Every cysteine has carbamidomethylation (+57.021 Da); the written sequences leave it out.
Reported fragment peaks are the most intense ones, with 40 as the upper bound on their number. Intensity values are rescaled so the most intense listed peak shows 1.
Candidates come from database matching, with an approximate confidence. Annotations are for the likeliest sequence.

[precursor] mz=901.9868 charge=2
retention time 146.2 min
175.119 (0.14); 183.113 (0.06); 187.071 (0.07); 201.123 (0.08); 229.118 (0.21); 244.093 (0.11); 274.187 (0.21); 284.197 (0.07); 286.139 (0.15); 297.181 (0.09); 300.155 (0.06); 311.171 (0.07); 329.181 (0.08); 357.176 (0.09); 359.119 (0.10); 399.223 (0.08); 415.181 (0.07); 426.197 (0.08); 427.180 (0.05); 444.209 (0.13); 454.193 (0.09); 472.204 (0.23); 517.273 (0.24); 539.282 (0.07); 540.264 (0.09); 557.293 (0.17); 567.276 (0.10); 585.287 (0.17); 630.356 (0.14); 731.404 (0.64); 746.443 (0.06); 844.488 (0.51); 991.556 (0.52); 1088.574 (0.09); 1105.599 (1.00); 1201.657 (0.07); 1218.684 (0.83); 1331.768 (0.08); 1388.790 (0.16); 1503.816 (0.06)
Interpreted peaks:
ion	m/z
y1 +R	175.119
y2 +V	274.187
y4 +NE	517.273
y5 +I	630.356
y6 +T	731.404
y7 +I	844.488
y8 +F	991.556
y9 +N	1105.599
y10 +L	1218.684
y11 +L	1331.768
y12 +G	1388.790
y13 +D	1503.816
b2 +LD	229.118
b3 +A	300.155
b4 +D	415.181
b5 +G	472.204
b6 +L	585.287
y9-NH3	1088.574
y10-NH3	1201.657
b5-H2O	454.193
b6-H2O	567.276
a2	201.123
a5	444.209
a6	557.293
int DA	187.071
int NE	244.093
int GLL	284.197
int DGL	286.139
int TIN-H2O	311.171
int TIN	329.181
int INE	357.176
int DADG	359.119
int DGLL	399.223
Peptide matches:
#1 LDADGLLNFITINEVR | near certain
Modified residues: none | Explained intensity: 93% | Backbone bonds with an ion: 13 of 15 | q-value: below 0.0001 | Source protein: Endoplasmic reticulum resident protein 27 (LOC127354596, A0A8C4F509) | Position in protein: 110-125 | Species: Dicentrarchus labrax | Precursor neutral mass: 1801.959 Da

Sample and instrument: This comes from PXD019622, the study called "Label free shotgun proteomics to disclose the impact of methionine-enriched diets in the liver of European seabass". The sample is from Dicentrarchus labrax. Conditions of this sample: material: liver; time: 85 days of feeding. The proteins were cleaved with trypsin. Note that the instrument was Q Exactive.